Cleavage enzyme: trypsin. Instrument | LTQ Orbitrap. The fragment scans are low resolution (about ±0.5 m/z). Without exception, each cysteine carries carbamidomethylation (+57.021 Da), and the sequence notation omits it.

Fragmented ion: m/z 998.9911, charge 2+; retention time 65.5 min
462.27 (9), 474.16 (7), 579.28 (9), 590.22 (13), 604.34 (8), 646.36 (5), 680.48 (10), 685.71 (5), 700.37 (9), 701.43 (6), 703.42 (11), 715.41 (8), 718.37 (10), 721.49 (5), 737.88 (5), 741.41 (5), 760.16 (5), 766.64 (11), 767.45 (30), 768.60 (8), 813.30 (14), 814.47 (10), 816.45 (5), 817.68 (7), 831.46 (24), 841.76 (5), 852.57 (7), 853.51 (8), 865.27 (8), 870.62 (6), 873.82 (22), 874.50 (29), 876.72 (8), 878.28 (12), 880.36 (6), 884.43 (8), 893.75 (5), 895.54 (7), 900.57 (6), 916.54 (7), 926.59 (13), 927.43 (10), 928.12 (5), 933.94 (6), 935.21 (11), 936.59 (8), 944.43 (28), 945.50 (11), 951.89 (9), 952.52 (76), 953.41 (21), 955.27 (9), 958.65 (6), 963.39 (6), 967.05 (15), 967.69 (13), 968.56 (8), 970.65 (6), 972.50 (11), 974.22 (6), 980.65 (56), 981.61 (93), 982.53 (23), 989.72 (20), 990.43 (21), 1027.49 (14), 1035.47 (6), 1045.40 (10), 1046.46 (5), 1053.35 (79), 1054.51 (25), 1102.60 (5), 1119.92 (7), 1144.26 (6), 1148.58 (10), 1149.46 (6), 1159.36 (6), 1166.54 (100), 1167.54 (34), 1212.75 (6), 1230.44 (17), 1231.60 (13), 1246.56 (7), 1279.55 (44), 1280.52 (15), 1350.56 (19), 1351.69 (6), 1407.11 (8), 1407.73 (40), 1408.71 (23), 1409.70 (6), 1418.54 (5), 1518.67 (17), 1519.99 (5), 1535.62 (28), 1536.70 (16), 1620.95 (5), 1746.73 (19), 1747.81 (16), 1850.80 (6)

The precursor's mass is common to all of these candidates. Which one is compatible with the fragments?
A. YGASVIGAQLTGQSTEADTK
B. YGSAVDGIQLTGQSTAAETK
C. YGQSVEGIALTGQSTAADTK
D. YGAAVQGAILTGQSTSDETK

Answer: D (YGAAVQGAILTGQSTSDETK).

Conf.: 99%
Assignments:
  579.28 y5
  767.45 y7 +ST
  895.54 y8 +Q
  952.52 y9 +G
  1053.35 y10 +T
  1166.54 y11 +L
  1279.55 y12 +I
  1350.56 y13 +A
  1407.73 y14 +G
  1535.62 y15 +Q
  853.51 y17^2 +AV
  462.27 b5
  590.22 b6 +Q
  718.37 b8 +GA
  831.46 b9 +I
  944.43 b10 +L
  1045.40 b11 +T
  1102.60 b12 +G
  1230.44 b13 +Q
  1418.54 b15 +ST
  1850.80 b19
  474.16 y4-18
  878.28 y8-17
  935.21 y9-17
  1035.47 y10-18
  1518.67 y15-17
  700.37 b8-18
  813.30 b9-18
  1027.49 b11-18
  989.72 precursor-18^2
  768.60 y7 M+1
  945.50 b10 M+1
  953.41 y9 M+1
  1046.46 b11 M+1
  1054.51 y10 M+1
  1167.54 y11 M+1
  1231.60 b13 M+1
  1280.52 y12 M+1
  1351.69 y13 M+1
  1408.71 y14 M+1
  1536.70 y15 M+1